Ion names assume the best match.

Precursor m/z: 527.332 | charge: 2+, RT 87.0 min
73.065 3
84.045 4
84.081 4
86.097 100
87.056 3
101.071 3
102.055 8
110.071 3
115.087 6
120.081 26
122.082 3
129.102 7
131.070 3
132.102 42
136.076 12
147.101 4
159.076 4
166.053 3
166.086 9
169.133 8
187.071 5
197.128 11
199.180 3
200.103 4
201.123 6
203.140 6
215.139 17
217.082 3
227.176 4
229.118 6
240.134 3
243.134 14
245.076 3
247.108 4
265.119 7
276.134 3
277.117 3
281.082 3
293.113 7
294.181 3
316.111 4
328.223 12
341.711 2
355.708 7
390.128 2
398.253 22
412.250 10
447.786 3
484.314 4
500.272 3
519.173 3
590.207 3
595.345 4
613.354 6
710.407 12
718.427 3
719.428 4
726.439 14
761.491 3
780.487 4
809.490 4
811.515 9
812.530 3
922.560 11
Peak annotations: 132.102 is y1 | 328.223 is y3 | 243.134 is b2 | 500.272 is b4 | 613.354 is b5 | 726.439 is b6 | 412.250 is b7++ | 922.560 is b8 | 595.345 is b5-H2O | 215.139 is a2 | 169.133 is int. PV-CO | 197.128 is int. PV | 199.180 is int. LL-CO | 227.176 is int. LL | 484.314 is int. EKLL | 84.045 is imm(E-H2O) | 84.081 is imm(K-NH3) | 86.097 is imm(L/I) | 102.055 is imm(E)
Possible peptides:
1. LEEKLLPVL [0.98]
Chemical formula: C50H88N10O14 | Calculated mass: 1052.6481 Da | Bond coverage: 6 of 8 | Stretches of unproven order: L1-E2, E3-K4

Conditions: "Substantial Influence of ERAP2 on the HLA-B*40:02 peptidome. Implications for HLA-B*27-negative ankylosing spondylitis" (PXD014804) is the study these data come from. The biological material was derived from Homo sapiens. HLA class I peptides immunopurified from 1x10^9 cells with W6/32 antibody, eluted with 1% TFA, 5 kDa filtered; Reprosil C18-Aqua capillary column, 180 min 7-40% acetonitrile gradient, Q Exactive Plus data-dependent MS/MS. Measurement was carried out with no protease digestion. Precursor fragmentation: HCD.